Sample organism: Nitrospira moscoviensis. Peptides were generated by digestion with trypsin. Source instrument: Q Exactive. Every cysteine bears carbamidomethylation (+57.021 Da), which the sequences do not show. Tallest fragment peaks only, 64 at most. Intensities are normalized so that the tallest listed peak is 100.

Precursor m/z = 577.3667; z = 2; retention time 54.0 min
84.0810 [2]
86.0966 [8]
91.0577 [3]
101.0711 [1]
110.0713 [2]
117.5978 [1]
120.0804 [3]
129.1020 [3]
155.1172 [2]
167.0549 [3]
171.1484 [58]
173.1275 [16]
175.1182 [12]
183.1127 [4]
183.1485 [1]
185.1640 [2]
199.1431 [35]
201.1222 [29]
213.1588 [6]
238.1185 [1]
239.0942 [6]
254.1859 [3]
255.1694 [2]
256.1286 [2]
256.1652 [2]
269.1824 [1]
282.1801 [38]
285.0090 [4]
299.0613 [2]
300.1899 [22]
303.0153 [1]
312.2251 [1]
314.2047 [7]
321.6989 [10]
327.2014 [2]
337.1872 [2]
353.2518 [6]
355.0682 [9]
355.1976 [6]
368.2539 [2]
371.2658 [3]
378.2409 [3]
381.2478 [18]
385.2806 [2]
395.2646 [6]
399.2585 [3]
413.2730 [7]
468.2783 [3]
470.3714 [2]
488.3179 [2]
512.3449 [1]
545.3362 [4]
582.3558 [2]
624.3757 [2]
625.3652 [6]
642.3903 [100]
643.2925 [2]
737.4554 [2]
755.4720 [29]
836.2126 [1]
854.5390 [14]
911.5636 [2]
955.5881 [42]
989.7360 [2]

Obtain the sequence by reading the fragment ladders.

Precursor m/z 577.3667 at 2+ works out to 1152.719 Da neutral mass.

For the y series, read from the C-terminus and start from water plus a proton (19.018):
y1 175.1182: +156.1004 = R
y? 488.3179: +313.1997 = an unread stretch
y? 545.3362: +57.0183 = G
y? 642.3903: +97.0541 = P
y? 755.4720: +113.0817 = L/I
y? 854.5390: +99.0670 = V
y? 955.5881: +101.0491 = T
The gap from the last y ion to the whole peptide (MH+) is 198.14, which corresponds to tentatively V + V

b series, read from the N-terminus, starting from a proton (1.007):
b2 199.1431: +198.1358 = tentatively V + V
b3 300.1899: +101.0468 = T
b4 399.2585: +99.0686 = V
b5 512.3449: +113.0864 = L/I

Together the steps give (198.1358 Da)TVLPG(313.1997 Da)R, with each open stretch written as its mass. L is written for L/I.

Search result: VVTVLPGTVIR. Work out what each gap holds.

Gap 198.1358 -> VV (198.137)
Gap 313.1997 -> TVI (313.200)
The whole peptide comes to 1152.723 Da, against 1152.719 measured.

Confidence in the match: 99%
Peak annotations: 642.3903 y6, 171.1484 a2, 955.5881 y9, 282.1801 b3-H2O, 199.1431 b2, 755.4720 y7, 201.1222 int(VT), 300.1899 b3, 381.2478 b4-H2O, 173.1275 int(VT-CO), 854.5390 y8, 175.1182 y1, 321.6989 y6^2, 86.0966 immonium L/I, 413.2730 int(VTVL), 314.2047 int(TVL), 625.3652 y6-NH3, 213.1588 int(VL), 355.1976 int(PGTV), 545.3362 y5, 183.1127 int(VT-H2O), 399.2585 b4, 468.2783 int(PGTVI), 378.2409 y7^2, 371.2658 a4, 185.1640 int(VL-CO), 488.3179 y4, 624.3757 y6-H2O, 256.1286 int(PGT), 238.1185 int(PGT-H2O), 512.3449 b5